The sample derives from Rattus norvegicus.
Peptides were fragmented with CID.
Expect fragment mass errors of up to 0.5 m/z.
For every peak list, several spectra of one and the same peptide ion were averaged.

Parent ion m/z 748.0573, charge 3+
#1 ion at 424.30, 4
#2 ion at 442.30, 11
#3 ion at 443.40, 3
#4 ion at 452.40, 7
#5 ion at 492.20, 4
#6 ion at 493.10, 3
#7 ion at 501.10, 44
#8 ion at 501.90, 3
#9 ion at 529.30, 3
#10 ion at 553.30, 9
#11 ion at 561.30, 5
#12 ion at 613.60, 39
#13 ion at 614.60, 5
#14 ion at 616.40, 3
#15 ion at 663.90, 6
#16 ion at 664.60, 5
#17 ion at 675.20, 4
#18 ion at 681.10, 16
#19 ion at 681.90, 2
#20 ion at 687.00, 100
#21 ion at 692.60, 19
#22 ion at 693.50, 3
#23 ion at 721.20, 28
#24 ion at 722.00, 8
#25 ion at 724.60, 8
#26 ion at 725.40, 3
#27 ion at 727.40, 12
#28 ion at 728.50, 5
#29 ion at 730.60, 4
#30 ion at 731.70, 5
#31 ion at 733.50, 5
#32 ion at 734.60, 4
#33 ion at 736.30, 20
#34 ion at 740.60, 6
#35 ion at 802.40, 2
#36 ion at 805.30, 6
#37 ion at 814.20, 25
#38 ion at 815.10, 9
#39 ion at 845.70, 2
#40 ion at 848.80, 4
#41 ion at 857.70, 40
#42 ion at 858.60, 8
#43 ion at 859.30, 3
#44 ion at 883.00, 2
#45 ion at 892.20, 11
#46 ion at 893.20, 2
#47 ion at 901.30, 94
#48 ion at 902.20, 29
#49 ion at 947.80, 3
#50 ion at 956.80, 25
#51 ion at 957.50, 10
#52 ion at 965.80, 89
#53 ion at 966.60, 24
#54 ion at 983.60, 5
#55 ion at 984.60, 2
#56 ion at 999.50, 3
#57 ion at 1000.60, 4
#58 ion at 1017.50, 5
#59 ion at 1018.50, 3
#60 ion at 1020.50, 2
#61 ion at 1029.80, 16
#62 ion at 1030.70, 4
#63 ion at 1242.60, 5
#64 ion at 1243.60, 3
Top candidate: ALKESSEGGGTPQPPPRPPSPR - 99%
Modifications: none | Bond coverage: 12 of 21 | From protein: SH3 and multiple ankyrin repeat domains protein 1 (Shank1, Q9WV48) | Protein's organism: Rattus norvegicus | Stretches of unproven order: E7-G8, P12-Q13, P14-R17, P18-R22
Matched peaks: 553.30 [y(5)]; 1000.60 [y(9)]; 613.60 [y(11)++]; 663.90 [y(12)++]; 692.60 [y(13)++]; 721.20 [y(14)++]; 814.20 [y(16)++]; 857.70 [y(17)++]; 901.30 [y(18)++]; 965.80 [y(19)++]; 1029.80 [y(20)++]; 687.00 [y(20)+++]; 724.60 [y(21)+++]; 442.30 [b(4)]; 529.30 [b(5)]; 616.40 [b(6)]; 802.40 [b(8)]; 859.30 [b(9)]; 1017.50 [b(11)]; 1242.60 [b(13)]; 892.20 [y(18)-H2O++]; 424.30 [b(4)-H2O]; 727.40 [b(7)-H2O]; 999.50 [b(11)-H2O]; 956.80 [y(19)-H2O++ or y(19)-NH3++]; 443.40 [b(4) isotope]; 728.50 [b(7)-H2O isotope]; 1018.50 [b(11) isotope]; 1243.60 [b(13) isotope]